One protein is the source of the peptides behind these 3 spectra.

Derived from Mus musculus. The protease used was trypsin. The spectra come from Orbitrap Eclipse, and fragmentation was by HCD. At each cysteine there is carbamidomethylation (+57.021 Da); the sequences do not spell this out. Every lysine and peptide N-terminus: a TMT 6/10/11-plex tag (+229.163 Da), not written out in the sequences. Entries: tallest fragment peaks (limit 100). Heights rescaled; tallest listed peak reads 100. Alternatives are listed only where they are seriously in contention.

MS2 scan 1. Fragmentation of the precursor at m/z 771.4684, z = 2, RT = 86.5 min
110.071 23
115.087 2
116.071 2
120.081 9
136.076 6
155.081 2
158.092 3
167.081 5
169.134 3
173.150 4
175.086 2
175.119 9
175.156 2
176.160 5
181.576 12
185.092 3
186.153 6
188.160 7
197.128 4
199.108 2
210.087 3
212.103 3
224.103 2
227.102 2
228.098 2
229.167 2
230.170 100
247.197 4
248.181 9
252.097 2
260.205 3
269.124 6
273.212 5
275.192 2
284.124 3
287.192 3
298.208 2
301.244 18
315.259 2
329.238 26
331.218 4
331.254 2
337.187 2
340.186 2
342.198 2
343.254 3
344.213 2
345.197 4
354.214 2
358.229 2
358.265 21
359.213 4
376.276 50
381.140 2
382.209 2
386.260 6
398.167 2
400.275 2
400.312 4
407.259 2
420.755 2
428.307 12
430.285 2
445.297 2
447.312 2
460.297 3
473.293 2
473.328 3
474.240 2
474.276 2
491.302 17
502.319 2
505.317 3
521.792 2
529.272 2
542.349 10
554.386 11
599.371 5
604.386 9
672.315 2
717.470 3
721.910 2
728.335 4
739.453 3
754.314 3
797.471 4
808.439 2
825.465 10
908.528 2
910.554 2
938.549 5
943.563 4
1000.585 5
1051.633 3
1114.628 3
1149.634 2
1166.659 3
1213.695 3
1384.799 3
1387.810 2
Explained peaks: 376.276: y1; 491.302: y2; 604.386: y3; 717.470: y4; 943.563: y6; 1000.585: y7; 1114.628: y8; 1213.695: y9; 329.238: b1; 428.307: b2; 542.349: b3; 599.371: b4; 825.465: b6; 938.549: b7; 1051.633: b8; 1166.659: b9; 358.265: y1-18; 473.293: y2-18; 474.276: y2-17; 808.439: b6-17; 1149.634: b9-17; 301.244: a1; 400.312: a2; 797.471: a6; 910.554: a7; 269.124: internal NGP; 284.124: internal GPE; 340.186: internal PEI; 398.167: internal NGPE; 230.170: cleaved tag
Proposed peptide: VVNGPEILN(deam)K
Est. probability: 99%

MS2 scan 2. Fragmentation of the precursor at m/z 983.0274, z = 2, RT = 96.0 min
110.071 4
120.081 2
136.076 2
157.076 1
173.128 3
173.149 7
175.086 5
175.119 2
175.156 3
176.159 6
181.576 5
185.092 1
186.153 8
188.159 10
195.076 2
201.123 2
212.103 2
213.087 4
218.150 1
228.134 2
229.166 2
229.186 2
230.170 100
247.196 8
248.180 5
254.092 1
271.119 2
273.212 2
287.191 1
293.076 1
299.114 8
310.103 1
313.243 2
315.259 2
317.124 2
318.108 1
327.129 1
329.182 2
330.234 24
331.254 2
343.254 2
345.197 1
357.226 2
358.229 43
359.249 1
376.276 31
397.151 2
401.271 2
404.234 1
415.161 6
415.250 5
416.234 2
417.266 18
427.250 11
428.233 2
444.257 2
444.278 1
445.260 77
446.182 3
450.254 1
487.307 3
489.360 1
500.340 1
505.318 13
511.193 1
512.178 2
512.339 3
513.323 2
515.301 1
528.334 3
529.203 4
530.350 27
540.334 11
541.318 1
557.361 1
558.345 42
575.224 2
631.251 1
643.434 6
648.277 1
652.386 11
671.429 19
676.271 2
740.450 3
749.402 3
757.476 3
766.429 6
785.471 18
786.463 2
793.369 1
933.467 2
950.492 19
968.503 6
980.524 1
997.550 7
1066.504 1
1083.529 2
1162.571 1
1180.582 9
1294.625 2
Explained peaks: 376.276: y1; 505.318: y2; 652.386: y3; 766.429: y4; 968.503: y5; 1083.529: y6; 1180.582: y7; 1294.625: y8; 358.229: b1; 445.260: b2; 558.345: b3; 671.429: b4; 785.471: b5; 997.550: b7; 359.249: y1-17; 487.307: y2-18; 749.402: y4-17; 950.492: y5-18; 1066.504: y6-17; 1162.571: y7-18; 427.250: b2-18; 428.233: b2-17; 540.334: b3-18; 541.318: b3-17; 980.524: b7-17; 330.234: a1; 417.266: a2; 530.350: a3; 643.434: a4; 757.476: a5; 173.128: internal SI-28; 185.092: internal PD-28; 201.123: internal SI; 212.103: internal NP; 213.087: internal PD; 228.134: internal IN; 317.124: internal W(ox)N; 318.108: internal DW(ox); 327.129: internal NPD; 415.161: internal PDW(ox); 529.203: internal NPDW(ox); 676.271: internal PDW(ox)NF; 120.081: immonium F; 230.170: cleaved tag
Proposed peptide: QSIINPDW(ox)NFEK
Est. probability: 90%

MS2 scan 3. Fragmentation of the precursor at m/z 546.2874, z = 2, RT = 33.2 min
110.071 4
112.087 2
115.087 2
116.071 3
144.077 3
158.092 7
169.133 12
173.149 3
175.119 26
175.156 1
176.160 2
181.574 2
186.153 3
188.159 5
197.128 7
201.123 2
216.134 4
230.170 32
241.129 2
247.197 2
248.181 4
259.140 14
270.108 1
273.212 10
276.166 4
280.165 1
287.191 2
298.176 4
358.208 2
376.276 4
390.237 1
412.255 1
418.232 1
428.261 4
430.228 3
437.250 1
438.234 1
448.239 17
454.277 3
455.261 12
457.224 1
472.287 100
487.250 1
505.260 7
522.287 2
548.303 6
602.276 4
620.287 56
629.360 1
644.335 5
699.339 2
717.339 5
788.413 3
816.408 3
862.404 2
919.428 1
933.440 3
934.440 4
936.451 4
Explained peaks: 175.119: y1; 276.166: y2; 472.287: y4; 644.335: y6; 448.239: b1; 505.260: b2; 620.287: b3; 717.339: b4; 816.408: b5; 158.092: y1-17; 259.140: y2-17; 358.208: y3-17; 454.277: y4-18; 455.261: y4-17; 487.250: b2-18; 602.276: b3-18; 788.413: a5; 169.133: internal PV-28; 197.128: internal PV; 201.123: internal VT; 270.108: internal GDP; 280.165: internal PVT-18; 298.176: internal PVT; 112.087: immonium R-17; 230.170: cleaved tag
Proposed peptide: W(diox)GDPVTR
Est. probability: 90%

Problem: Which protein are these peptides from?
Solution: Vesicle-fusing ATPase (Nsf, P46460).

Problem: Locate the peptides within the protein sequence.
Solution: QSIINPDWNFEK (206-217), VVNGPEILNK (284-293), WGDPVTR (510-516).

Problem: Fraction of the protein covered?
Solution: covered=29; length=744 residues; coverage=4%